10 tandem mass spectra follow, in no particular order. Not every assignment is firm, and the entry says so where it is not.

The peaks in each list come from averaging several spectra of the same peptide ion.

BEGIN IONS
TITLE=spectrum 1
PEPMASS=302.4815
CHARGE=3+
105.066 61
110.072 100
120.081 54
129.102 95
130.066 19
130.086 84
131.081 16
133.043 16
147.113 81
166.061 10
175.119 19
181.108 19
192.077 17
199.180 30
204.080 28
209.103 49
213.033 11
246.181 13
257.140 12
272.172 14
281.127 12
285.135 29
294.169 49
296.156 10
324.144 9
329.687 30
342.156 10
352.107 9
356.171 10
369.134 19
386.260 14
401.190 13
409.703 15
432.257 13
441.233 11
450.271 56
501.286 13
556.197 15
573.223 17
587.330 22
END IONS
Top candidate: SC[Carbamidomethyl]AHFGVK - 0.99
Annotation:
- 147.113: y1 +K
- 246.181: y2 +V
- 450.271: y4 +FG
- 587.330: y5 +H
- 294.169: y5^2+
- 329.687: y6^2+ +A
- 409.703: y7^2+ +C[Carbamidomethyl]
- 129.102: y1-H2O
- 130.086: y1-NH3
- 432.257: y4-H2O
- 401.190: y7-NH3^2+
- 181.108: internal AH-CO
- 209.103: internal AH
- 257.140: internal HF-CO
- 285.135: internal HF
- 342.156: internal HFG
- 356.171: internal AHF
- 369.134: internal C[Carbamidomethyl]AH
- 110.072: immonium H
- 120.081: immonium F
- 133.043: immonium C(cam)

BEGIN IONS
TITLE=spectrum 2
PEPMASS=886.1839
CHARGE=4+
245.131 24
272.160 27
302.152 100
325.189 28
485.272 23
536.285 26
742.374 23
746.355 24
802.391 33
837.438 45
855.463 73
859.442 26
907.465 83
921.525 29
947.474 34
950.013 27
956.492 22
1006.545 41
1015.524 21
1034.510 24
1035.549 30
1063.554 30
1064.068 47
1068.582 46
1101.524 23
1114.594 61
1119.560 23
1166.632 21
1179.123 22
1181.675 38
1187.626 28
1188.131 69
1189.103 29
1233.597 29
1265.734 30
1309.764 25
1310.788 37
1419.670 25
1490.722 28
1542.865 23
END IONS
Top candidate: SALMFNLQEPYFTWPLIAADGGYAFKYENGK - 0.90
Annotation:
- 956.492: y8
- 1119.560: y9 +Y
- 1233.597: y11 +GG
- 1419.670: y13 +AD
- 1490.722: y14 +A
- 802.391: y15^2+ +I
- 907.465: y17^2+ +PL
- 272.160: b3 +SAL
- 1034.510: b9

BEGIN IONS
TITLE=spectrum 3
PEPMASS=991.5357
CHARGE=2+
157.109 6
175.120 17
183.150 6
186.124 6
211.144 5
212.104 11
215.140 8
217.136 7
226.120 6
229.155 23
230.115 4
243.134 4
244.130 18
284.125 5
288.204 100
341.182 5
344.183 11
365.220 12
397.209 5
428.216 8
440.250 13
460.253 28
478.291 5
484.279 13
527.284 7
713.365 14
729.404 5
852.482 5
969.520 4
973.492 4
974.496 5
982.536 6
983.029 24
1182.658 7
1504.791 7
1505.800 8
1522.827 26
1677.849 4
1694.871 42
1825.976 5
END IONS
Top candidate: RHALPMINILTFDGDIR - 0.90
Annotation:
- 175.120: y1 +R
- 288.204: y2 +I
- 460.253: y4 +GD
- 1504.791: y13
- 1825.976: y16 +HAL
- 478.291: b4
- 1522.827: b13
- 1694.871: b15 +GD
- 157.109: y1-H2O
- 1505.800: b13-NH3
- 1677.849: b15-NH3
- 982.536: precursor-H2O^2+
- 983.029: precursor-NH3^2+
- 183.150: internal LP-CO
- 211.144: internal LP
- 215.140: internal LT

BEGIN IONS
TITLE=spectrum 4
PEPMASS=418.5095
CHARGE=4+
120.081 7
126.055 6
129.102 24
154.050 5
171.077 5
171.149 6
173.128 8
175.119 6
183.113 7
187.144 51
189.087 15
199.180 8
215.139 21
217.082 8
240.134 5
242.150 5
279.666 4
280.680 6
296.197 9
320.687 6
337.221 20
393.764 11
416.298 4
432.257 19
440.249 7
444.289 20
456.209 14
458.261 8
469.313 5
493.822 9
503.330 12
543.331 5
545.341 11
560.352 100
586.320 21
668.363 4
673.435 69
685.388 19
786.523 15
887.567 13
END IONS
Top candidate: SEKLQVVTLLGSLRK - 0.99
Annotation:
- 416.298: y3 +LRK
- 503.330: y4 +S
- 560.352: y5 +G
- 280.680: y5^2+
- 673.435: y6 +L
- 337.221: y6^2+
- 786.523: y7 +L
- 393.764: y7^2+
- 887.567: y8 +T
- 444.289: y8^2+
- 493.822: y9^2+ +V
- 217.082: b2 +SE
- 458.261: b4 +KL
- 586.320: b5 +Q
- 685.388: b6 +V
- 129.102: y1-H2O
- 440.249: b4-H2O
- 668.363: b6-NH3
- 189.087: a2
- 187.144: internal TL-CO
- 215.139: internal TL
- 242.150: internal LQ
- 469.313: internal KLQV

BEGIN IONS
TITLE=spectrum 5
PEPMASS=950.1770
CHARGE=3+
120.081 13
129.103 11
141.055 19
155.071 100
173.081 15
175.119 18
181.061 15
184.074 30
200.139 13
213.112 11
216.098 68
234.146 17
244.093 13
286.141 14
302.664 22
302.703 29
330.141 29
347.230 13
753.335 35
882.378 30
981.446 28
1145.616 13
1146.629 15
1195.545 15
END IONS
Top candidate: SQNLDATAINQIHALISAQGVNEIISK - 0.60
Annotation:
- 234.146: y2 +SK
- 347.230: y3 +I
- 1145.616: y11
- 216.098: b2 +SQ
- 330.141: b3 +N
- 129.103: y1-H2O
- 1146.629: y11 iso1

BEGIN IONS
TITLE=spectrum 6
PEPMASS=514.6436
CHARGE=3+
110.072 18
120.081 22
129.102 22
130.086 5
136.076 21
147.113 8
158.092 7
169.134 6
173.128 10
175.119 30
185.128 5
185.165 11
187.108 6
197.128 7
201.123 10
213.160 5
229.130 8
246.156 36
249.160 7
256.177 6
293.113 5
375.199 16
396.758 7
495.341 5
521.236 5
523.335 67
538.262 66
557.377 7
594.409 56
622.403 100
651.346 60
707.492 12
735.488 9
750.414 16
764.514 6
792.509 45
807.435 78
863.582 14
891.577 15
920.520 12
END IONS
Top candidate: RVPLGVIGVIYEAR - 0.99
Annotation:
- 175.119: y1 +R
- 246.156: y2 +A
- 375.199: y3 +E
- 538.262: y4 +Y
- 651.346: y5 +I
- 750.414: y6 +V
- 807.435: y7 +G
- 920.520: y8 +I
- 256.177: b2 +RV
- 523.335: b5 +PLG
- 622.403: b6 +V
- 735.488: b7 +I
- 792.509: b8 +G
- 396.758: b8^2+
- 891.577: b9 +V
- 158.092: y1-NH3
- 229.130: y2-NH3
- 521.236: y4-NH3
- 120.081: b2-NH3^2+
- 495.341: a5
- 594.409: a6
- 707.492: a7
- 764.514: a8
- 863.582: a9
- 169.134: internal VP-CO
- 185.165: internal VI-CO
- 197.128: internal VP
- 213.160: internal VI
- 293.113: internal YE
- 136.076: immonium Y

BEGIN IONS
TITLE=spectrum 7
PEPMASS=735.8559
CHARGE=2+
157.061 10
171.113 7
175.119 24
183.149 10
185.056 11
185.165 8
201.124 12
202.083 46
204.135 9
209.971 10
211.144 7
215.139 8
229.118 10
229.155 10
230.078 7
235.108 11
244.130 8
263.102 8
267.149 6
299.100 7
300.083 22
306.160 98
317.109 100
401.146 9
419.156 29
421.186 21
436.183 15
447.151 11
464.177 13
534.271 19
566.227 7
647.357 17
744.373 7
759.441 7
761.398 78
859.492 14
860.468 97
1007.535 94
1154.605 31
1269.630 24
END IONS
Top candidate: SNDFFVNLLDMR - 0.99
Annotation:
- 175.119: y1 +R
- 306.160: y2 +M
- 421.186: y3 +D
- 534.271: y4 +L
- 647.357: y5 +L
- 761.398: y6 +N
- 860.468: y7 +V
- 1007.535: y8 +F
- 1154.605: y9 +F
- 1269.630: y10 +D
- 202.083: b2 +SN
- 317.109: b3 +D
- 464.177: b4 +F
- 744.373: y6-NH3
- 185.056: b2-NH3
- 299.100: b3-H2O
- 300.083: b3-NH3
- 447.151: b4-NH3
- 436.183: a4
- 201.124: internal LD-CO
- 229.118: internal LD
- 230.078: internal ND
- 235.108: internal DF-CO
- 263.102: internal DF

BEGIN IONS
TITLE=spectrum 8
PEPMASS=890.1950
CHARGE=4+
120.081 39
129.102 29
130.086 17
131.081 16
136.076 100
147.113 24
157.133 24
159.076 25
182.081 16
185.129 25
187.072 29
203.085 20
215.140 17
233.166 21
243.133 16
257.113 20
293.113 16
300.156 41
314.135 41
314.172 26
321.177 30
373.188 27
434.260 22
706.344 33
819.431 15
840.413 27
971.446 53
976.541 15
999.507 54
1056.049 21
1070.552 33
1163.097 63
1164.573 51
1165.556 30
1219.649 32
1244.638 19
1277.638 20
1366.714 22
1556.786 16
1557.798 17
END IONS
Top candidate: SAQINNIRPEFDREIVDIVDYVMNYEISSK - 0.90
Annotation:
- 147.113: y1 +K
- 321.177: y3 +SS
- 434.260: y4 +I
- 840.413: y7 +NYE
- 971.446: y8 +M
- 159.076: b2 +SA
- 999.507: b17^2+
- 1056.049: b18^2+ +I
- 1163.097: b20^2+ +VD
- 1244.638: b21^2+ +Y
- 129.102: y1-H2O
- 130.086: y1-NH3
- 976.541: b9-H2O
- 131.081: a2
- 215.140: internal EI-CO
- 243.133: internal EI
- 293.113: internal YE
- 120.081: immonium F
- 136.076: immonium Y

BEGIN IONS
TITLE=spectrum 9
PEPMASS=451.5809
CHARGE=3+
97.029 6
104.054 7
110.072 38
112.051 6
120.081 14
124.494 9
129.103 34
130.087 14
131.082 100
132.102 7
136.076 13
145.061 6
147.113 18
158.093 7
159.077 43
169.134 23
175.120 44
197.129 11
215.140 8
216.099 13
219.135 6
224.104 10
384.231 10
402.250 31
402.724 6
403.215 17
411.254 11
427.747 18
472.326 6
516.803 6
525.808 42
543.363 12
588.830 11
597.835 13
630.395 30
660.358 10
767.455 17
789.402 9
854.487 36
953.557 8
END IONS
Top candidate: SAGSPVSHSALIAR - 0.99
Annotation:
- 175.120: y1 +R
- 472.326: y4 +LIA
- 543.363: y5 +A
- 630.395: y6 +S
- 767.455: y7 +H
- 384.231: y7^2+
- 854.487: y8 +S
- 427.747: y8^2+
- 953.557: y9 +V
- 525.808: y10^2+ +P
- 597.835: y12^2+ +GS
- 159.077: b2 +SA
- 216.099: b3 +G
- 158.093: y1-NH3
- 516.803: y10-H2O^2+
- 588.830: y12-H2O^2+
- 131.082: a2
- 145.061: internal GS
- 169.134: internal PV-CO
- 197.129: internal PV
- 110.072: immonium H

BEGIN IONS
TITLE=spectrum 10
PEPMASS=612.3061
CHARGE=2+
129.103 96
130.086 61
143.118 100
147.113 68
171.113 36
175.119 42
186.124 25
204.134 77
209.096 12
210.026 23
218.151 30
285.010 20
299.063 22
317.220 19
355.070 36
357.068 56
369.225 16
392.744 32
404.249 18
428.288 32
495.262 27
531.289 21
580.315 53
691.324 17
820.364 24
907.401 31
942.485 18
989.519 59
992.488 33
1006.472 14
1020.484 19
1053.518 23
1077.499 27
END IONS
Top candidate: RTTTAC[Carbamidomethyl]ESLGK - 0.99
Annotation:
- 147.113: y1 +K
- 204.134: y2 +G
- 317.220: y3 +L
- 404.249: y4 +S
- 531.289: b5
- 691.324: b6 +C[Carbamidomethyl]
- 820.364: b7 +E
- 907.401: b8 +S
- 1020.484: b9 +L
- 1077.499: b10 +G
- 129.103: y1-H2O
- 130.086: y1-NH3
- 186.124: y2-H2O
- 992.488: a9

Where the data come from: The sample was sourced from Escherichia coli. MS/MS fragmentation: HCD.